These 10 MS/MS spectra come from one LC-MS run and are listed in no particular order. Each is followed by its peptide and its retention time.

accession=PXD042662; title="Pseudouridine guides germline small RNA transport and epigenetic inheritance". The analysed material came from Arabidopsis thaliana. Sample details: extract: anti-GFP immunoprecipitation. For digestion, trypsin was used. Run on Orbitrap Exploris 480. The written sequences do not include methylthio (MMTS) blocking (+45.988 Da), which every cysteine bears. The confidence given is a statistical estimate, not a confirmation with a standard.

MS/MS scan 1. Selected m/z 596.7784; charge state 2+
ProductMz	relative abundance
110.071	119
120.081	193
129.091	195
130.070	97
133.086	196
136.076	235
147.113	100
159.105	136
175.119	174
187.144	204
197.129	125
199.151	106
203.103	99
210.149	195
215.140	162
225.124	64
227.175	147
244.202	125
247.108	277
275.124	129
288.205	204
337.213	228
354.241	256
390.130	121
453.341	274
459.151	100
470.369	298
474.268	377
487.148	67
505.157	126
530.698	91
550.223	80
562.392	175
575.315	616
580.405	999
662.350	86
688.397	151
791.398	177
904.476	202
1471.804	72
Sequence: (-17.03)-QYDDLTGEIR (99%)
Marked peaks:
136.076,Y immonium
175.119,y1
247.108,a2
288.205,y2
390.130,b3
474.268,y4
487.148,b4-H2O
505.157,b4
575.315,y5
688.397,y6
Elution time: 52.6 minutes

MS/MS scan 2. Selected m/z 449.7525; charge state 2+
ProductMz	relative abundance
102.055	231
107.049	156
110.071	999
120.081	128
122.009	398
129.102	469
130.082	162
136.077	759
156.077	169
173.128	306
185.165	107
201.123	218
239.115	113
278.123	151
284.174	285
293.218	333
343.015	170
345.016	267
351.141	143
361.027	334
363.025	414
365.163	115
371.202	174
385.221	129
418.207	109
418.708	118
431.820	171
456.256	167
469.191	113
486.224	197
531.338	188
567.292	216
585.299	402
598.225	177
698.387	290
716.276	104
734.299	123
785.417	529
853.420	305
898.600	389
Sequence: LSLVDHSK (99%)
Marked peaks:
110.071,H immonium
129.102,y1-H2O
173.128,a2
201.123,b2
371.202,y3
486.224,y4
567.292,y5-H2O
585.299,y5
698.387,y6
785.417,y7
Elution time: 12.7 minutes

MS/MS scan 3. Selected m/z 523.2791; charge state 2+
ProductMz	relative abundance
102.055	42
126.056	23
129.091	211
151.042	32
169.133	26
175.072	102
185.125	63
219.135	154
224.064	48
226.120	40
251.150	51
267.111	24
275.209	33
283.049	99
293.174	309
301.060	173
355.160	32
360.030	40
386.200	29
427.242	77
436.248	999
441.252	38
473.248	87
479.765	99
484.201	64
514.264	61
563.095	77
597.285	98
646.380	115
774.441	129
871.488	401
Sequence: SSPQEEIKK (99%)
Marked peaks:
102.055,E immonium
175.072,b2
226.120,internal PQ
275.209,y2
355.160,internal PQE
427.242,y7-H2O²⁺
436.248,y7²⁺
479.765,y8²⁺
484.201,internal PQEE
597.285,internal PQEEI
646.380,y5
774.441,y6
871.488,y7
Elution time: 6.0 minutes

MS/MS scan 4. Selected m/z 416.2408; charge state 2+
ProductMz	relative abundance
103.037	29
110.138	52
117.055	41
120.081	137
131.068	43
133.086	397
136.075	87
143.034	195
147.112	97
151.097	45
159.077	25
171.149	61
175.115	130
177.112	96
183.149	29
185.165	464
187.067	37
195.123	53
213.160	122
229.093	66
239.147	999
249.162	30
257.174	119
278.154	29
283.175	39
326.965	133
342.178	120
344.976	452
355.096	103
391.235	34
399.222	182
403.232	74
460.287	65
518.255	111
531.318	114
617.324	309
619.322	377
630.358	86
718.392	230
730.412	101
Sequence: LVNNLMK (95%)
Marked peaks:
147.112,y1
185.165,a2
213.160,b2
278.154,y2
342.178,internal NNL
391.235,y3
619.322,y5
718.392,y6
Elution time: 24.1 minutes

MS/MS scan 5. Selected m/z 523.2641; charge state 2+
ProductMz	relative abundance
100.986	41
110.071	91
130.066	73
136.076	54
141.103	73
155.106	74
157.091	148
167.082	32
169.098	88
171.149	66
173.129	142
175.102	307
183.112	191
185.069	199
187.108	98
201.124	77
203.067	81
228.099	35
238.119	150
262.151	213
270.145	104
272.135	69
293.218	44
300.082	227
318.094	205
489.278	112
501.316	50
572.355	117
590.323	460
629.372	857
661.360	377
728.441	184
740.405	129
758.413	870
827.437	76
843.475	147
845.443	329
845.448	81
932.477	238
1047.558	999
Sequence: DSDVGANVIR (90%)
Marked peaks:
203.067,b2
300.082,b3-H2O
318.094,b3
501.316,y4
572.355,y5
629.372,y6
728.441,y7
843.475,y8
Likely also present: LSSPATLNSR (2+), giving b2 201.124, y2 262.151, y4 489.278, y6 661.360, y7 758.413, y8 845.448, y9 932.477
Elution time: 21.7 minutes

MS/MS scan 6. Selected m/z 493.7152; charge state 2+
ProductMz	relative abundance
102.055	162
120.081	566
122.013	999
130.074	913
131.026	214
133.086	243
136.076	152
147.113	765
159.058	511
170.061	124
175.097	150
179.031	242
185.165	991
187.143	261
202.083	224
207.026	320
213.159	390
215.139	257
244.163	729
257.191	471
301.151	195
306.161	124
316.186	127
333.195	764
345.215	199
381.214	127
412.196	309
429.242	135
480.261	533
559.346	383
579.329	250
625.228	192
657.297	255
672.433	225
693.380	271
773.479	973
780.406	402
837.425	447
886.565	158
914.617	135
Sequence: CGSNVFWK (99%)
Marked peaks:
120.081,F immonium
147.113,y1
179.031,a2
207.026,b2
301.151,internal SNV
333.195,y2
480.261,y3
579.329,y4
693.380,y5
780.406,y6
837.425,y7
Elution time: 46.3 minutes

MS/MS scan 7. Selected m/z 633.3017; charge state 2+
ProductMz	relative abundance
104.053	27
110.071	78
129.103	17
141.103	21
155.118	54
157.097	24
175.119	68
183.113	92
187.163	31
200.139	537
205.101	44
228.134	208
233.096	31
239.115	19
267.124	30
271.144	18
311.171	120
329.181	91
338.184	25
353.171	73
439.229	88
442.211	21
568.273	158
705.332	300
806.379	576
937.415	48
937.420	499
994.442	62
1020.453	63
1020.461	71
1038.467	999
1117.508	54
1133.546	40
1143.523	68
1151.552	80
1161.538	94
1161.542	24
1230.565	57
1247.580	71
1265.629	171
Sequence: NLTMTHETYR (99%)
Marked peaks:
104.053,M immonium
110.071,H immonium
175.119,y1
200.139,a2
205.101,internal TM-CO
228.134,b2
233.096,internal TM
239.115,internal TH
311.171,b3-H2O
329.181,b3
338.184,y2
353.171,y5²⁺
439.229,y3
442.211,b4-H2O
568.273,y4
705.332,y5
806.379,y6
937.420,y7
1020.461,y8-H2O
1038.467,y8
1133.546,y9-H2O
1151.552,y9
Elution time: 15.2 minutes

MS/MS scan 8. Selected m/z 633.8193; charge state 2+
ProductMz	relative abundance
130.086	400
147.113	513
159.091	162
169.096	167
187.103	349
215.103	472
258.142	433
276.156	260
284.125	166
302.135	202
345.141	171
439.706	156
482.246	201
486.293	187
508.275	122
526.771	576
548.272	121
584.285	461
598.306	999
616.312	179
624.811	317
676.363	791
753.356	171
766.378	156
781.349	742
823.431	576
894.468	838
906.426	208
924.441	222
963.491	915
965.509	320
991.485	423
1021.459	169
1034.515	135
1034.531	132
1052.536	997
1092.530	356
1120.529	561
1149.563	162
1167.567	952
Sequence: DVSAFIMNLEK (85%)
Marked peaks:
130.086,y1-NH3
147.113,y1
215.103,b2
258.142,y2-H2O
276.156,y2
284.125,b3-H2O
302.135,b3
526.771,y9²⁺
616.312,y5-H2O
624.811,precursor-H2O²⁺
894.468,y7
963.491,a9
965.509,y8
991.485,b9
1034.531,y9-H2O
1052.536,y9
1092.530,a10
1120.529,b10
Elution time: 37.5 minutes

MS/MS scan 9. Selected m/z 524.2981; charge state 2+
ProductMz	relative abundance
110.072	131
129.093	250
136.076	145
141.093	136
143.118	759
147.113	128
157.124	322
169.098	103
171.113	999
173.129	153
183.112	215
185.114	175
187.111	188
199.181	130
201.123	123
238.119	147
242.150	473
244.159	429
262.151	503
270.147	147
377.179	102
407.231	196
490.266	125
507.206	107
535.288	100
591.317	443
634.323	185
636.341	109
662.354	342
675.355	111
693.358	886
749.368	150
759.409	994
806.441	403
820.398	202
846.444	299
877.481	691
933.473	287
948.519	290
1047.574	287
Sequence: VAALGTQYPK (90%)
Marked peaks:
136.076,Y immonium
143.118,a2
147.113,y1
171.113,b2
242.150,b3
407.231,y3
535.288,y4
636.341,y5
675.355,y6-H2O
693.358,y6
806.441,y7
877.481,y8
948.519,y9
Elution time: 22.3 minutes

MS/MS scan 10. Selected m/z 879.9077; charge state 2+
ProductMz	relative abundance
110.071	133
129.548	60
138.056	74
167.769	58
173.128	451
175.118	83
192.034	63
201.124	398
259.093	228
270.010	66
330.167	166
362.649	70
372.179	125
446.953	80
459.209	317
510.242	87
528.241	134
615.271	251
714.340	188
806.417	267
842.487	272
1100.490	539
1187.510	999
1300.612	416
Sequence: SLEELSGEAEVSHDEK (99%)
Marked peaks:
110.071,H immonium
173.128,a2
201.124,b2
259.093,internal EE
330.167,b3
372.179,internal LEE
459.209,b4
528.241,y4
615.271,y5
714.340,y6
1100.490,y10
1187.510,y11
1300.612,y12
Elution time: 27.4 minutes